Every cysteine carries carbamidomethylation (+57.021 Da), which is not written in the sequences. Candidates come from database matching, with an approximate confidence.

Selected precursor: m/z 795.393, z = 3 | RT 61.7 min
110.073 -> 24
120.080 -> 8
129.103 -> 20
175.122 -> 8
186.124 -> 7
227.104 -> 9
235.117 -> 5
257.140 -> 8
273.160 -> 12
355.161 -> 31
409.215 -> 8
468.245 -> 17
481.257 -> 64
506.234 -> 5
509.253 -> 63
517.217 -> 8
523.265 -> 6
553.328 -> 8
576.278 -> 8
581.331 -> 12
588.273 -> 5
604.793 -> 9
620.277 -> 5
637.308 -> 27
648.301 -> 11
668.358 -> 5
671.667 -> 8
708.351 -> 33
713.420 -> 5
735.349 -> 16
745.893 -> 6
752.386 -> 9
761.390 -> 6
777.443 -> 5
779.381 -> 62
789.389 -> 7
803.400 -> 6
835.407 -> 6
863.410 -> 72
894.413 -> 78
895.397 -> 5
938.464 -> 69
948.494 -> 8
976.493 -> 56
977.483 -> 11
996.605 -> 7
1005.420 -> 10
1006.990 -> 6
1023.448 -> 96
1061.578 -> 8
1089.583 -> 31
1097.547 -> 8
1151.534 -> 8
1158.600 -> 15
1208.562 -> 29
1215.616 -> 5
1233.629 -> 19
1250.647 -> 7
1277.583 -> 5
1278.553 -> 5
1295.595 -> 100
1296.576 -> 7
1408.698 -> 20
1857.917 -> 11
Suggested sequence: (-17.03)-QLFHPEQLISGKEDAANNYAR - 99%
Mods: cyclisation to pyroglutamate on the N-terminus
Theoretical neutral mass: 2383.1557 Da
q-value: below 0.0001
Order not shown by the fragments: Q1-F3, P5-E6, Y19-A20
Peak assignments:
110.073 -> 24 <immonium H>
120.080 -> 8 <immonium F>
129.103 -> 20 <n/a>
175.122 -> 8 <y1>
186.124 -> 7 <internal GK>
227.104 -> 9 <internal PE>
235.117 -> 5 <n/a>
257.140 -> 8 <n/a>
273.160 -> 12 <n/a>
355.161 -> 31 <b3-NH3>
409.215 -> 8 <y3>
468.245 -> 17 <internal PEQL>
481.257 -> 64 <a4>
506.234 -> 5 <y4-NH3>
509.253 -> 63 <b4>
517.217 -> 8 <n/a>
523.265 -> 6 <y4>
553.328 -> 8 <n/a>
576.278 -> 8 <y10 2+>
581.331 -> 12 <internal PEQLI>
588.273 -> 5 <n/a>
604.793 -> 9 <y11 2+>
620.277 -> 5 <y5-NH3>
637.308 -> 27 <y5>
648.301 -> 11 <y12 2+>
668.358 -> 5 <n/a>
671.667 -> 8 <y18 3+>
708.351 -> 33 <y6>
713.420 -> 5 <n/a>
735.349 -> 16 <b6>
745.893 -> 6 <b13 2+>
752.386 -> 9 <y14-H2O 2+>
761.390 -> 6 <y14 2+>
777.443 -> 5 <n/a>
779.381 -> 62 <y7>
789.389 -> 7 <prec-H2O 3+>
803.400 -> 6 <b14 2+>
835.407 -> 6 <n/a>
863.410 -> 72 <b7>
894.413 -> 78 <y8>
895.397 -> 5 <n/a>
938.464 -> 69 <y17 2+>
948.494 -> 8 <a8>
976.493 -> 56 <b8>
977.483 -> 11 <n/a>
996.605 -> 7 <n/a>
1005.420 -> 10 <y9-H2O>
1006.990 -> 6 <y18 2+>
1023.448 -> 96 <y9>
1061.578 -> 8 <a9>
1089.583 -> 31 <b9>
1097.547 -> 8 <n/a>
1151.534 -> 8 <y10>
1158.600 -> 15 <b10-H2O>
1208.562 -> 29 <y11>
1215.616 -> 5 <b11-H2O>
1233.629 -> 19 <b11>
1250.647 -> 7 <n/a>
1277.583 -> 5 <y12-H2O>
1278.553 -> 5 <y12-NH3>
1295.595 -> 100 <y12>
1296.576 -> 7 <n/a>
1408.698 -> 20 <y13>
1857.917 -> 11 <y17-H2O>

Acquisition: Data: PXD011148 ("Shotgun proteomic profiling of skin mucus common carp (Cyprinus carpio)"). The sample under study is from Cyprinus carpio. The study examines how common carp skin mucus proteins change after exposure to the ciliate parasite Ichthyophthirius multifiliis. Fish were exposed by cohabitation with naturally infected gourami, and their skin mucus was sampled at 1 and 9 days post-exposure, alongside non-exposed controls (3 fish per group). Enzyme: trypsin. Instrument: TripleTOF 5600.